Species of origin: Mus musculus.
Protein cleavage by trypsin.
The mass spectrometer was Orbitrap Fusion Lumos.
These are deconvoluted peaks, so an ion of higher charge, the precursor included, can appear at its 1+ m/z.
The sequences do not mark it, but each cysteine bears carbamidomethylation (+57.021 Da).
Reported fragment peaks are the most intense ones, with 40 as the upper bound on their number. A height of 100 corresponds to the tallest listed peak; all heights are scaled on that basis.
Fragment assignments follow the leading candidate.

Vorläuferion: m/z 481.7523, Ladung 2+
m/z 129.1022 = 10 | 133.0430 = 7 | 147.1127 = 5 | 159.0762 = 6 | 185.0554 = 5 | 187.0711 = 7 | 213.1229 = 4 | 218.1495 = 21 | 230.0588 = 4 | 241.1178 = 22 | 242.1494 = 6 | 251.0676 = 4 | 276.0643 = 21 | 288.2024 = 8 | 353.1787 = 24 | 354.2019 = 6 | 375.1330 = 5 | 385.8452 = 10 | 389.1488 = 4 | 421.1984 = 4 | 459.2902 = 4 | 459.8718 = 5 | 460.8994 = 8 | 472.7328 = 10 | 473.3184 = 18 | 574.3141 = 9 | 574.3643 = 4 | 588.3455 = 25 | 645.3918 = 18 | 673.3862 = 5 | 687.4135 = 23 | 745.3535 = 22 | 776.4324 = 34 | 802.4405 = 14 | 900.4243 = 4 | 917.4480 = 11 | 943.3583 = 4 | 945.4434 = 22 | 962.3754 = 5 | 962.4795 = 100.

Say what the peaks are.
y1	147.1127
y2	218.1495
y6	645.3918
y7	776.4324
b2	187.0711
b4	389.1488
b7	745.3535
y1-H2O	129.1022
a2	159.0762

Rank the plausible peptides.
GEMALKDAK [99%]

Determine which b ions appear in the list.
b2, b4 and b7.

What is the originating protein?
Keratin, type II cytoskeletal 79 (Krt79, Q8VED5), residues 393 to 401; it is shared, with other genes numbering 2.

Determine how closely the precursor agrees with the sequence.
Theoretical m/z = 481.7524, thus error = -0.2 ppm.